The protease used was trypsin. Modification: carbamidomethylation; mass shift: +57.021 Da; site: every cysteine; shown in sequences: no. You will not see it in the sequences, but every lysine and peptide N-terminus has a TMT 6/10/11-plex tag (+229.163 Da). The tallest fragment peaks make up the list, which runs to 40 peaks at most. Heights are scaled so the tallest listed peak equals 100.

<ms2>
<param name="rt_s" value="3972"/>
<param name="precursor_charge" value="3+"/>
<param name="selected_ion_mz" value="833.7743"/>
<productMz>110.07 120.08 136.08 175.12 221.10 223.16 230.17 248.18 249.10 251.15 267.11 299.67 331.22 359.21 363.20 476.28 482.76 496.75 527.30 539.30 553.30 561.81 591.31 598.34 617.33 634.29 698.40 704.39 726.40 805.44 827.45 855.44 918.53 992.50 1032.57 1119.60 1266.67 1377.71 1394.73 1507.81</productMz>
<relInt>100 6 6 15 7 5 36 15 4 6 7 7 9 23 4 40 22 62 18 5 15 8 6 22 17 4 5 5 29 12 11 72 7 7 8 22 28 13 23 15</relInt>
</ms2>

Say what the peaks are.
110.07 [immonium H]; 855.44 [b6+]; 496.75 [b7++]; 476.28 [y4+]; 230.17 [cleaved tag]; 726.40 [b5+]; 1266.67 [y11+]; 1394.73 [y12+]; 359.21 [b1+]; 1119.60 [y10+]; 598.34 [b4+]; 527.30 [b3+]; 617.33 [b9++]; 175.12 [y1+]; 553.30 [b8++]; 1507.81 [y13+]; 1377.71 [y12-NH3+]; 805.44 [y7+]; 827.45 [a6+]; 331.22 [a1+]; 1032.57 [y9+]; 992.50 [b7+]; 267.11 [EH internal]; 918.53 [y8+]; 591.31 [y5+]; 120.08 [immonium F]; 251.15 [HL internal]; 698.40 [a5+]; 704.39 [y6+]; 223.16 [HL-CO internal]; 249.10 [EH-H2O internal]; 363.20 [y3+]; 634.29 [PAAQEH internal]

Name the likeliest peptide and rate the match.
EPAAQEHLQFSNLTLDLSTR
Confidence: 99%

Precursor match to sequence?
The computed m/z is 833.7729; the error is therefore +1.7 ppm.